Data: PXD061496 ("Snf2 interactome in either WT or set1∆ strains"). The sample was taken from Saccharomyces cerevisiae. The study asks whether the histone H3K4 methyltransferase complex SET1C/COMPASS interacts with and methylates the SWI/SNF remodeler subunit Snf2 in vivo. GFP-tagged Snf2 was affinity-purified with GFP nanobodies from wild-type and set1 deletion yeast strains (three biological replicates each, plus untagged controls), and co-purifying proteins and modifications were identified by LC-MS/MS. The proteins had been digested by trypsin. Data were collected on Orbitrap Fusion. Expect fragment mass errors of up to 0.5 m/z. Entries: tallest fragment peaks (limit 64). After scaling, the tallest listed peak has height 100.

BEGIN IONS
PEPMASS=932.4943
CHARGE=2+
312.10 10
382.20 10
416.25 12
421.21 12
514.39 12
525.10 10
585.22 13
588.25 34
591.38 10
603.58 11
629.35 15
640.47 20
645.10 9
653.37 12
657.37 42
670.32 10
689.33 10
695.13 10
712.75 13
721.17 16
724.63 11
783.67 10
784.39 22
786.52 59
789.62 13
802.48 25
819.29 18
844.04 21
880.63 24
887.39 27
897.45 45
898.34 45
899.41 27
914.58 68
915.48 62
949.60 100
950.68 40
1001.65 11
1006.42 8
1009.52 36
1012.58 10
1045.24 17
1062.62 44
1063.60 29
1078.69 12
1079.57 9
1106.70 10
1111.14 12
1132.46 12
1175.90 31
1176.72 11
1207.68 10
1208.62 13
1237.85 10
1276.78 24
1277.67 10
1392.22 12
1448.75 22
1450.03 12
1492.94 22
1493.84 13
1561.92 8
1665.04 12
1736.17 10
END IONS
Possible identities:
  KAD[+57.0215]TDTLLYEQIIQR	60%
  [+57.0215]-KADTDTLLYEQIIQR	5%
Fragment assignments for the first candidate:
mz,ion
416.25,y3
588.25,b5
640.47,y5-NH3
657.37,y5
689.33,b6
784.39,b7-H2O
786.52,y6
802.48,b7
897.45,b8-H2O
949.60,y7
950.68,y7+i
1062.62,y8
1063.60,y8+i
1078.69,b9
1079.57,b9+i
1175.90,y9
1176.72,y9+i
1207.68,b10
1276.78,y10
1277.67,y10+i
1448.75,b12
1492.94,y12
1493.84,y12+i
1561.92,b13
1665.04,y13